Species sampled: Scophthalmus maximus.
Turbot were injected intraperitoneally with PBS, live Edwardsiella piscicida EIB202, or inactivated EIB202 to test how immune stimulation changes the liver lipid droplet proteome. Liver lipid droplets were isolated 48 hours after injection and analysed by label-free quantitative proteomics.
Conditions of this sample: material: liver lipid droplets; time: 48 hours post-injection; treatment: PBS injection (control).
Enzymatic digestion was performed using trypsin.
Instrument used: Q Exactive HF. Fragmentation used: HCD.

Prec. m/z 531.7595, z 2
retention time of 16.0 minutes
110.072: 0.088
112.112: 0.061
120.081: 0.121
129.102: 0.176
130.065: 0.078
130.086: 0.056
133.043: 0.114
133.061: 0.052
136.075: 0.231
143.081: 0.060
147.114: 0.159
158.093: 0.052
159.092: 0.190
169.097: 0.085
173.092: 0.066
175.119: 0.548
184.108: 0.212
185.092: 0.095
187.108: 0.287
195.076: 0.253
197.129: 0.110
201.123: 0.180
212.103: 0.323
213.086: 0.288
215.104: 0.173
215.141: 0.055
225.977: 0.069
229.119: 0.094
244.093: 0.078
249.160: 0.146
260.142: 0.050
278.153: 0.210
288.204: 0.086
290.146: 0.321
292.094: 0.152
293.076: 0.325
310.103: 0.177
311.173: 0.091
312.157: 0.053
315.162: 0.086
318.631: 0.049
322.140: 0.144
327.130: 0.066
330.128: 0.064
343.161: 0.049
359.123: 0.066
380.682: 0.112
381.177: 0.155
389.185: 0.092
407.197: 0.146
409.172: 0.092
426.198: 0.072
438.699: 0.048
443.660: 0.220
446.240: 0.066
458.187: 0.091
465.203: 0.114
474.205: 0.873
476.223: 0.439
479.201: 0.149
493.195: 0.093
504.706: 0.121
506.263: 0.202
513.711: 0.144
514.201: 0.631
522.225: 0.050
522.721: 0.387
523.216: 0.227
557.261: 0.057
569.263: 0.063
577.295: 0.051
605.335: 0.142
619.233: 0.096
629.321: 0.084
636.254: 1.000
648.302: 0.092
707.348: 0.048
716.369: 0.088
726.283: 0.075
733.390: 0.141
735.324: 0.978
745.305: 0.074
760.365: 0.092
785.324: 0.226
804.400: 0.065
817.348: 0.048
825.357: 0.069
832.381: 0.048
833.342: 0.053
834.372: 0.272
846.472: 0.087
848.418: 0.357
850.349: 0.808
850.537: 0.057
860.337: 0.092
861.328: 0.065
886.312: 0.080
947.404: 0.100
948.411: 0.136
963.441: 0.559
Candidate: VN[+0.9840]DQVVEMK [0.99]
Calculated mass: 1061.5063 Da; Error: -1.8 ppm; Intensity explained: 18%; Bond coverage: 8 of 8; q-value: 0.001; Neutral mass: 1061.504 Da; Stretches of unproven order: none
Fragment ions: {"129.102": "y1-H2O", "130.086": "y1-NH3", "147.114": "y1", "187.108": "a2", "215.104": "b2", "260.142": "y2-H2O", "278.153": "y2", "330.128": "b3", "389.185": "y3-H2O", "407.197": "y3", "458.187": "b4", "506.263": "y4", "557.261": "b5", "605.335": "y5", "716.369": "y6-NH3", "733.390": "y6", "848.418": "y7", "963.441": "y8"}